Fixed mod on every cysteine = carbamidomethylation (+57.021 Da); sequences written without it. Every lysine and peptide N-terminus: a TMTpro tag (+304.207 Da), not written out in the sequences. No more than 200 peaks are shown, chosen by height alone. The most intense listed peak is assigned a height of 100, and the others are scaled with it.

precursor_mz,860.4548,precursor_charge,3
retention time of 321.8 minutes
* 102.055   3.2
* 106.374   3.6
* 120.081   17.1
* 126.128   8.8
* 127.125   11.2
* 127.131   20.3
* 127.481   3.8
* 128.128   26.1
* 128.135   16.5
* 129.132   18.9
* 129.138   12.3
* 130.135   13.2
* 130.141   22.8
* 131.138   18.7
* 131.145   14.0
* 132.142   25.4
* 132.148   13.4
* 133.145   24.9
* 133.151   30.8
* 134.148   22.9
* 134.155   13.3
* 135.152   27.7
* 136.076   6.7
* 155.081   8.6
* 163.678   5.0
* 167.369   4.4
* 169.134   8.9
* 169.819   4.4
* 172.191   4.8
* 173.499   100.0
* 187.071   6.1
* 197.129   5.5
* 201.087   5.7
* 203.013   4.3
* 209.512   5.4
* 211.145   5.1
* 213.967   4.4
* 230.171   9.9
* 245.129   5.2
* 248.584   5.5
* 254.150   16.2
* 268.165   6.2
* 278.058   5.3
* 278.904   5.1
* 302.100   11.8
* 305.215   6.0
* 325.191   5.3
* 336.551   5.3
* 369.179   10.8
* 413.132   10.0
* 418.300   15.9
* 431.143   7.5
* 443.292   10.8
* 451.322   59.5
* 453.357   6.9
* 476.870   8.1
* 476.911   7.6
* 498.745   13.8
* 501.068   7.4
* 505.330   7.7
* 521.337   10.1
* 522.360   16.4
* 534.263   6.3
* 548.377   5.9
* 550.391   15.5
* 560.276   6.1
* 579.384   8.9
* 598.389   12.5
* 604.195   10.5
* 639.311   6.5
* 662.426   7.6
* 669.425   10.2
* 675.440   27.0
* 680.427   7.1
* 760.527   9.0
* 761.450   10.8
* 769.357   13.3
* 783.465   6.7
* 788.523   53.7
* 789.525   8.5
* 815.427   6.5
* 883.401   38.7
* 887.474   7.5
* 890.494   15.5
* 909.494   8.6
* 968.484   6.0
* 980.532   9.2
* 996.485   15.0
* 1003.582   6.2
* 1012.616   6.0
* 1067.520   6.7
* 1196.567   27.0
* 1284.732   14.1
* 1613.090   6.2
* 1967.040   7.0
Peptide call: SMMN[+0.9840]GGLAEVPGLSFNFAK
P(correct): 95%
PTMs: deamidation on N4
Mass error: +0.2 ppm
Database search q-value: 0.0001
Peak annotations: 451.322 y1 | 522.360 y2 | 669.425 y3 | 783.465 y4 | 1284.732 y9 | 769.357 b4 | 883.401 b6 | 996.485 b7 | 1067.520 b8 | 1196.567 b9 | 505.330 y2-NH3 | 968.484 a7 | 254.150 int. VPG | 268.165 int. PGL | 102.055 imm E | 120.081 imm F | 305.215 cleaved tag | 126.128 tag reporter | 127.125 tag reporter | 127.131 tag reporter | 128.128 tag reporter | 128.135 tag reporter | 129.132 tag reporter | 129.138 tag reporter | 130.135 tag reporter | 130.141 tag reporter | 131.138 tag reporter | 131.145 tag reporter | 132.142 tag reporter | 132.148 tag reporter | 133.145 tag reporter | 133.151 tag reporter | 134.148 tag reporter | 134.155 tag reporter | 135.152 tag reporter

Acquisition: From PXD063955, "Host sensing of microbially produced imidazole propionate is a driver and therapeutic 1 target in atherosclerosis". Sample species: Mus musculus. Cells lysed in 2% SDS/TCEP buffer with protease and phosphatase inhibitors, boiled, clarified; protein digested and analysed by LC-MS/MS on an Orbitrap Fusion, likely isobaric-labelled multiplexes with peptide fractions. The peptides come from proteins digested with trypsin. Instrument used: Orbitrap Fusion. Fragmentation used: HCD.